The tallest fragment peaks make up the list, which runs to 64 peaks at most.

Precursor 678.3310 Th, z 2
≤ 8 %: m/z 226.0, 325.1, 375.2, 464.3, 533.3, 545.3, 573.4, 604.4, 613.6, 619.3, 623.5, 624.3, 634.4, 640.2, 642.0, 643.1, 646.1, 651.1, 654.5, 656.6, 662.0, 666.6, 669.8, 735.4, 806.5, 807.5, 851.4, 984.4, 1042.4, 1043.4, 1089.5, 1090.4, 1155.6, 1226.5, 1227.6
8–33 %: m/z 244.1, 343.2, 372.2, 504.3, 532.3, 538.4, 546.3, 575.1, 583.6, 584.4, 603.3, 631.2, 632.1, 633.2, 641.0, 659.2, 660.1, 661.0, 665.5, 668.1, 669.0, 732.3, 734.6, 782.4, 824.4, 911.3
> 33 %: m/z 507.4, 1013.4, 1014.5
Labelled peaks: y3 +PQK = 372.2; y4 +C(cam) = 532.3; y5 +A = 603.3; y6 +E = 732.3; y9 +PAL = 1013.4; y9^2+ = 507.4; y11 +NV = 1226.5; b2 +(ac)-SN = 244.1; b3 +V = 343.2; b6 +PAL = 624.3; b8 +EA = 824.4; b9 +C(cam) = 984.4; b2-18 = 226.0; b3-18 = 325.1; b7-18 = 735.4; b8-18 = 806.5; y4 iso1 = 533.3; y5 iso1 = 604.4; y9 iso1 = 1014.5; y11 iso1 = 1227.6
Match: (ac)-SNVPALEAC(cam)PQK, more likely than not, 75%

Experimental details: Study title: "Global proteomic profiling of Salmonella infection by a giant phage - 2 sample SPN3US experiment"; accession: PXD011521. Proteins were proteolysed with trypsin. The mass spectrometer was LTQ Orbitrap Velos. Expect fragment mass errors of up to 0.5 m/z.